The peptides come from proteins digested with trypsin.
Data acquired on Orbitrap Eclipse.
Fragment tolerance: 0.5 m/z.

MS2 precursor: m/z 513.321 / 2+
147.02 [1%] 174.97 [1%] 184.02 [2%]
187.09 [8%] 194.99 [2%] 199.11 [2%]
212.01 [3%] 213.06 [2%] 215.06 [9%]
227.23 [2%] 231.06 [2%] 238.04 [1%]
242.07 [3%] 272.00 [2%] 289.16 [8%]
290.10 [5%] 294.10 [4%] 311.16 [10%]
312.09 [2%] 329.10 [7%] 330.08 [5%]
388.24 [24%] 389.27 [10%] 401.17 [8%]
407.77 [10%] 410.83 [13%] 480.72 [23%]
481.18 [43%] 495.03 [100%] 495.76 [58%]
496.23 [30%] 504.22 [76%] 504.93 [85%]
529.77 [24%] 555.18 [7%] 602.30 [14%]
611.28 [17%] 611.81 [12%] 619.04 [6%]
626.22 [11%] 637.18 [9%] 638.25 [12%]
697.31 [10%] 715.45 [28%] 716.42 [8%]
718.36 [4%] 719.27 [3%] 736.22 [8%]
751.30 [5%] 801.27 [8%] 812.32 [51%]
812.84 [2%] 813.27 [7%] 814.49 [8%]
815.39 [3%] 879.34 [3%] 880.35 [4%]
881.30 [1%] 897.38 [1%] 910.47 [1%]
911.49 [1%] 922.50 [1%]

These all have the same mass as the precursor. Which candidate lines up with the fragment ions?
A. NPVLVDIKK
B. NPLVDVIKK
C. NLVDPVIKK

Answer: A
Ion matches (b and y): 12 for A, 10 for B and 6 for C.

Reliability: 99%
What each peak is:
- y1, 147.02
- a2, 184.02
- b2-NH3, 194.99
- b2, 212.01
- b3-NH3, 294.10
- b3, 311.16
- y3, 388.24
- y7(2+), 407.77
- precursor-H2O(2+), 504.22
- y5, 602.30
- b6, 638.25
- y6, 715.45
- y6 13C, 716.42
- b7, 751.30
- y7, 814.49
- y7 13C, 815.39
- b8, 879.34